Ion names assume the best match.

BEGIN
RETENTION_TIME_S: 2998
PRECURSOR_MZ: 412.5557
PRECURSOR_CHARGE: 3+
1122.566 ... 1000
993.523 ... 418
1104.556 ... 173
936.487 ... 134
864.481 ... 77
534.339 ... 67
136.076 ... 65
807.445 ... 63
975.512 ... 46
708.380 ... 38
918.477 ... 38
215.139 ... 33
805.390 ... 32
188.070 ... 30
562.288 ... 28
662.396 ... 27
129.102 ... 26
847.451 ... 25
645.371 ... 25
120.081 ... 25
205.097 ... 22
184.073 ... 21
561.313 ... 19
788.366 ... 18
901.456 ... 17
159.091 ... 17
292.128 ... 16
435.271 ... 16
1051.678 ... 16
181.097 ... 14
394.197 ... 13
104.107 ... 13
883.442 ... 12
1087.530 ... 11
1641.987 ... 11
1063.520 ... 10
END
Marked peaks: y1 = 205.097, y4 = 561.313, y5 = 708.380, y6 = 864.481, y7 = 993.523, y8 = 1122.566, b7 = 918.477, y6-NH3 = 847.451, y7-H2O = 975.512, y8-H2O = 1104.556, b7-NH3 = 901.456, a2 = 215.139, F immonium = 120.081, W immonium = 159.091
Suggested sequence: LEERFSRLW [secure]
Mods: none | Elemental formula: C57H86N16O15 | Calculated mass: 1234.6459 Da | Precursor error: -0.5 ppm | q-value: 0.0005 | Taxon: Homo sapiens | Precursor neutral mass: 1234.645 Da

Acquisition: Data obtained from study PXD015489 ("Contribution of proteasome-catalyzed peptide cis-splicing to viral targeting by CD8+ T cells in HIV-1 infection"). Sample: Homo sapiens. Recorded for this sample: strain: C8166; material: T cell line cells; treatment: uninfected; extract: HLA class I-bound peptides (W6/32 immunoprecipitation). No digest: the peptides were measured without adding a protease. These spectra were measured on Orbitrap Fusion Lumos.